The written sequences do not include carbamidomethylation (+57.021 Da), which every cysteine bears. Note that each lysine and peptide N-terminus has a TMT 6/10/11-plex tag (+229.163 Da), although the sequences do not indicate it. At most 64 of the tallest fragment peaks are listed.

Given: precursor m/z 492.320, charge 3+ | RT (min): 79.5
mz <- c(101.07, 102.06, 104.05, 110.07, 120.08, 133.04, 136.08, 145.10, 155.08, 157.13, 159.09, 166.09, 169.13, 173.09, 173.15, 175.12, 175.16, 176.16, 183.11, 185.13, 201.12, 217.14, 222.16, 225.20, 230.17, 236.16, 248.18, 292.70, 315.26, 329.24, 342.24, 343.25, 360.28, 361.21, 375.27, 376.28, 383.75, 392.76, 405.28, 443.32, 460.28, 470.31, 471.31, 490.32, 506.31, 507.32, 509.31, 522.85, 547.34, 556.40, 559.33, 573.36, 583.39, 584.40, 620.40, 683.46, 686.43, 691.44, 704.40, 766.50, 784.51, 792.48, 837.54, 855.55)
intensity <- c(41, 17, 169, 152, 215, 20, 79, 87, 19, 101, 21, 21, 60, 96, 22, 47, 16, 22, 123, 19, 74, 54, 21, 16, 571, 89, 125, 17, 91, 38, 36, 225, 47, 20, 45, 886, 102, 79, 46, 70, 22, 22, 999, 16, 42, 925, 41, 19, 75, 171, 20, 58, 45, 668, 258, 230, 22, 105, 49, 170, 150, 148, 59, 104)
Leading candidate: LQIVTAIMK (prob. 99%)
PTMs: only the fixed ones | Calculated mass: 1473.9359 Da | Share of listed intensity explained: 78% | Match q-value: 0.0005 | Protein's organism: Oreochromis niloticus | Specificity: one end was not made by the enzyme
Interpreted peaks:
101.07,imm(Q)
104.05,imm(M)
145.10,internal-TA-CO
155.08,internal-TA-H2O
157.13,internal-AI-CO
173.09,internal-TA
183.11,internal-VT-H2O
185.13,internal-AI
201.12,internal-VT
230.17,whole tag
315.26,a1
343.25,b1
376.28,y1
443.32,a2
471.31,b2
507.32,y2
556.40,a3
584.40,b3
620.40,y3
683.46,b4
691.44,y4
766.50,b5-H2O
784.51,b5
792.48,y5
837.54,b6-H2O
855.55,b6

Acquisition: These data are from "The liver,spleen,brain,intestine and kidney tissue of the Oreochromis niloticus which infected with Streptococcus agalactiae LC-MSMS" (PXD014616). The sample analysed here came from Oreochromis niloticus niloticus. Tissue lysis in urea/SDS, reduction, alkylation, trypsin digestion, TMT labelling, pooling, high-pH reversed-phase fractionation, then nanoLC C18 with Q Exactive MS/MS (m/z 350-1300). Sample conditions: fraction: 10. Peptides were generated by digestion with trypsin. Run on Q Exactive, fragmented with HCD.